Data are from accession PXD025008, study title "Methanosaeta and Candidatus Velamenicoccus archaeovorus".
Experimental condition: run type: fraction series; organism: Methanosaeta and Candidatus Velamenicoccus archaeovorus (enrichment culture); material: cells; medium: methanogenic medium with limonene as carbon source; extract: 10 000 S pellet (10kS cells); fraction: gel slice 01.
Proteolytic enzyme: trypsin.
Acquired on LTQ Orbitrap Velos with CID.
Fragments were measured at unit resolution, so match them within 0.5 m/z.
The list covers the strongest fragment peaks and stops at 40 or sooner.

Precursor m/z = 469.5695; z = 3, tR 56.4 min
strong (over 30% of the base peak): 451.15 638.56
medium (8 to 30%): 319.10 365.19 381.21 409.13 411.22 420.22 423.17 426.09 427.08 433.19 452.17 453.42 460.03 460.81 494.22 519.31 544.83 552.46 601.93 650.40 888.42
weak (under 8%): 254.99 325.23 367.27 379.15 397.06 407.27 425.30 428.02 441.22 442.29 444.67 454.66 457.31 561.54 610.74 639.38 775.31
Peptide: ADVYYYLVTGSR
Match confidence: 0.90
Modified residues: none
Chemical formula: C65H95N15O20
Calculated monoisotopic mass: 1405.6878 Da
Bond coverage: 6 of 11
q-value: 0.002
Fragment matches:
* 319.10 = y3 +GSR
* 420.22 = y4 +T
* 519.31 = y5 +V
* 561.54 = y9²⁺
* 610.74 = y10²⁺ +V
* 775.31 = b6
* 888.42 = b7 +L
* 444.67 = b7²⁺
* 494.22 = b8²⁺ +V
* 544.83 = b9²⁺ +T
* 552.46 = y9-H2O²⁺
* 601.93 = y10-H2O²⁺
* 379.15 = b6-H2O²⁺